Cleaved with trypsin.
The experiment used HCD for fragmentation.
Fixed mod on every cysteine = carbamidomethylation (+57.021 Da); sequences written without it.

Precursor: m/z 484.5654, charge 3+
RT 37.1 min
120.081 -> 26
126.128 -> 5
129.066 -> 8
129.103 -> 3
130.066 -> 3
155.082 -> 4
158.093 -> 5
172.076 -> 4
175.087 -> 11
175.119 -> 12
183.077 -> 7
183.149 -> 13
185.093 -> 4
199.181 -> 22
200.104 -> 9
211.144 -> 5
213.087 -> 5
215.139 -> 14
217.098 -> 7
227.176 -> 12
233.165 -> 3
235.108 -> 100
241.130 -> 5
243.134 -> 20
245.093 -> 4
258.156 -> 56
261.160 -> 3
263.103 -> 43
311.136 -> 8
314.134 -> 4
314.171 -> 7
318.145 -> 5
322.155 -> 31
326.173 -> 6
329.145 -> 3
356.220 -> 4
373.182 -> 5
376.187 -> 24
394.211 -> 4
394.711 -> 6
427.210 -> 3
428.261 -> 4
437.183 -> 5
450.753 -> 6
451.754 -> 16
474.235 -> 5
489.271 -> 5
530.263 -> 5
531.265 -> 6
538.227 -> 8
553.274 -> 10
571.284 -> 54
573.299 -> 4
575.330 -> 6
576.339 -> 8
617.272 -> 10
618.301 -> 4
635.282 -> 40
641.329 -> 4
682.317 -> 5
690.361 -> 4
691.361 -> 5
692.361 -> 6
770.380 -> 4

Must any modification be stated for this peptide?
Yes, the peptide has oxidation on M11.

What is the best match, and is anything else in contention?
  DFLLEAQPTDM(+15.99)R - secure

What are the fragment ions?
- immonium F, 120.081
- y1-NH3, 158.093
- y1, 175.119
- internal LL-CO, 199.181
- internal AQ, 200.104
- internal LE-CO, 215.139
- internal LL, 227.176
- internal FL-CO, 233.165
- a2, 235.108
- internal LE, 243.134
- b2-H2O, 245.093
- y2-CH4SO, 258.156
- internal FL, 261.160
- b2, 263.103
- internal EAQ-H2O, 311.136
- internal PTD, 314.134
- internal LEA, 314.171
- y5²⁺, 318.145
- y2, 322.155
- internal EAQ, 329.145
- internal LLE, 356.220
- y3-CH4SO, 373.182
- b3, 376.187
- y3, 437.183
- y4-CH4SO, 474.235
- b4, 489.271
- y4, 538.227
- y5-CH4SO, 571.284
- y5-H2O, 617.272
- y5, 635.282
- y7-CH4SO, 770.380

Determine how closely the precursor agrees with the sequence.
The calculated m/z is 484.5660, so the error is -1.3 ppm.